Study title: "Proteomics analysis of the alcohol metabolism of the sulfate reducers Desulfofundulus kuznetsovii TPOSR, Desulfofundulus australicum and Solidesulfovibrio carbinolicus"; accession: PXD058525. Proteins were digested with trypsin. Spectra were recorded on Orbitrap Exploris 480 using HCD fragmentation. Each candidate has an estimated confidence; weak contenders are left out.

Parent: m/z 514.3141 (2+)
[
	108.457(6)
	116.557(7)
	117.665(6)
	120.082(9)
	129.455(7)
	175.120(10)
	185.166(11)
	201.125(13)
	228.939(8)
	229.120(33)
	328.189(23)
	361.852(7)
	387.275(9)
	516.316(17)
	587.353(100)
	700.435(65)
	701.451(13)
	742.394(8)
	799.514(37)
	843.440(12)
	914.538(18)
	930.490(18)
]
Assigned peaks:
- y1, 175.12
- y3, 387.28
- y4, 516.32
- y5, 587.35
- y6, 700.44
- y7, 799.51
- y8, 914.54
- b2, 229.12
- b3, 328.19
- a2, 201.13
Match: LDVLAELVR - 0.99
Modified residues: none | Calculated mass: 1026.6073 Da | Precursor error: +6.1 ppm | Explained intensity: 75% | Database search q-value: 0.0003 | Stretches of unproven order: L7-V8